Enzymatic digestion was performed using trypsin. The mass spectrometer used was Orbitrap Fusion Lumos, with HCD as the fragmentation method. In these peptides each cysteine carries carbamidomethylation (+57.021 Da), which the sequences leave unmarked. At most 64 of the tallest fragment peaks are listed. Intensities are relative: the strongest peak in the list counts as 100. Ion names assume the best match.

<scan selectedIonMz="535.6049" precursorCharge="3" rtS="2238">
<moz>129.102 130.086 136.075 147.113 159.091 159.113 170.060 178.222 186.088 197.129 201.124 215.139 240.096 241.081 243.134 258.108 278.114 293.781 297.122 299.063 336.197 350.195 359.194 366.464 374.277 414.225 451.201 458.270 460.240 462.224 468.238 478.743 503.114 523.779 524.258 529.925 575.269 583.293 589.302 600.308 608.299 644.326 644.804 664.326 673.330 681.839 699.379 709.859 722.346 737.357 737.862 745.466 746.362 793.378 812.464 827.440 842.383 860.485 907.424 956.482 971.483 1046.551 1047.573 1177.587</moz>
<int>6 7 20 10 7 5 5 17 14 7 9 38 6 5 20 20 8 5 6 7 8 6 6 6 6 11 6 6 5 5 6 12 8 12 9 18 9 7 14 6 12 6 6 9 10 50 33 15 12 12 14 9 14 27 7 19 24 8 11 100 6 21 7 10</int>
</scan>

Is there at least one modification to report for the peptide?
None to report.

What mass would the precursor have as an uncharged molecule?
With 1.00728 as the proton mass, (m/z − 1.00728) × 3 = 1603.793 Da.

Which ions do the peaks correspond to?
  147.11 y1
  374.28 y3
  745.47 y7
  860.49 y8
  1046.55 y10
  523.78 y10++
  1177.59 y11
  589.30 y11++
  681.84 y13++
  746.36 y14++
  243.13 b2
  129.10 y1-H2O
  130.09 y1-NH3
  644.33 y12-H2O++
  673.33 y13-NH3++
  737.36 y14-H2O++
  215.14 a2
  529.93 prec-NH3+++
  737.86 y14-H2O++ M+1

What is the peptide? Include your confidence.
LEGQMGEDGNSIKVK
Reliability: secure, 99%